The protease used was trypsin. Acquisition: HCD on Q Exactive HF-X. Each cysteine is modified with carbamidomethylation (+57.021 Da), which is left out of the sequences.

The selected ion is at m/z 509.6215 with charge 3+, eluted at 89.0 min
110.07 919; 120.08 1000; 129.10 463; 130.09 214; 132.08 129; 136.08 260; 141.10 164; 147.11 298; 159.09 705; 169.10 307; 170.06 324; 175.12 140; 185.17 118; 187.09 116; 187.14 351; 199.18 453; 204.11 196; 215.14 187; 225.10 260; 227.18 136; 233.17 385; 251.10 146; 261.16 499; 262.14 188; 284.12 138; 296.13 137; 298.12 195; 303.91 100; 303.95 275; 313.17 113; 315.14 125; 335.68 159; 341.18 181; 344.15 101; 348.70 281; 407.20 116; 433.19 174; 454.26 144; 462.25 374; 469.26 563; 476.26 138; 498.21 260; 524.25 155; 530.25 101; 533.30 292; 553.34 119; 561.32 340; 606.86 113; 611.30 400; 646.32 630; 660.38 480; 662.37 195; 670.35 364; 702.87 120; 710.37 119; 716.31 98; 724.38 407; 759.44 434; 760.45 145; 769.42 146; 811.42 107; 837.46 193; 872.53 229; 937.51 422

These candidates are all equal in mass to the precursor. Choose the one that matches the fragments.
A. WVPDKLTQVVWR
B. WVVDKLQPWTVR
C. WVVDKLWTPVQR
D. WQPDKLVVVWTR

The peptide is WQPDKLVVVWTR (D).

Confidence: confident, 99%
Labelled peaks: 159.09 (Imm-W); 175.12 (y1); 298.12 (b2-17); 315.14 (b2); 341.18 (internal PDK); 454.26 (internal PDKL); 462.25 (y3); 533.30 (b9^2); 561.32 (y4); 606.86 (y10^2); 660.38 (y5); 662.37 (y11-17^2); 759.44 (y6); 872.53 (y7)
Another precursor seems to contribute: LLSHCLLVTLASHHPADFTPAVHASLDK, charge 6, m/z 509.27; its peaks: 147.11 (y1); 227.18 (b2); 262.14 (y2); 611.30 (b5); 670.35 (y6); 724.38 (b6); 769.42 (y7); 837.46 (b7); 937.51 (y9)